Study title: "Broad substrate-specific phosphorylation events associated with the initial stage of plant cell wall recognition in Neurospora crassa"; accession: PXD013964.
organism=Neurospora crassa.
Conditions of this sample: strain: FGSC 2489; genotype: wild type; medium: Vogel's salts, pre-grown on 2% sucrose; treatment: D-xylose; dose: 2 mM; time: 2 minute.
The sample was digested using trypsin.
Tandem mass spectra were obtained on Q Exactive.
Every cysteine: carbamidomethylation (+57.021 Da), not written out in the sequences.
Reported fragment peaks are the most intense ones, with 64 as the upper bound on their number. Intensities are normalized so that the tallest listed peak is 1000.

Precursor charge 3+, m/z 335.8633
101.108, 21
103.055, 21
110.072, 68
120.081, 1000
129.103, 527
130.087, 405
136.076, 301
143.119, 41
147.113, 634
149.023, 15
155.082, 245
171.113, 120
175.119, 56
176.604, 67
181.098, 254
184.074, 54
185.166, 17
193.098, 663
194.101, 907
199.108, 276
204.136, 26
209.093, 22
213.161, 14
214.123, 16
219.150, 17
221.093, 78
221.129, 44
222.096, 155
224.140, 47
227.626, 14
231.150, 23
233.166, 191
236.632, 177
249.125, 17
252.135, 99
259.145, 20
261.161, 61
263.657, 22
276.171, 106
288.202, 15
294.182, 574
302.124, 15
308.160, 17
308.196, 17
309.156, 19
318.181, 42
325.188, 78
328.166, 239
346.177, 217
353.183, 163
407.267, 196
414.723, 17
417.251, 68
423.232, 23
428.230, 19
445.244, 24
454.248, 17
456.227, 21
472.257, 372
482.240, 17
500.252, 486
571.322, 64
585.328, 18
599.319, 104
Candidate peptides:
- RDDLVLFK, 0.90
PTMs: none; Chemical formula: C46H76N12O13; Calculated monoisotopic mass: 1004.5655 Da; Precursor mass error: +2.6 ppm; Intensity explained: 43%; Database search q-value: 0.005; Protein match: Heterokaryon incompatibility domain-containing protein (NCU03484, Q7RW24); Residues: 529-536; Species: Neurospora crassa; Precursor neutral mass: 1004.568 Da; Order not shown by the fragments: R1-L4
Peak annotations: 147.113 -> y1 +K, 294.182 -> y2 +F, 407.267 -> y3 +L, 204.136 -> y3^2, 500.252 -> b4, 599.319 -> b5 +V, 129.103 -> y1-18, 130.087 -> y1-17, 276.171 -> y2-18, 482.240 -> b4-18, 571.322 -> a5, 101.108 -> K immonium, 120.081 -> F immonium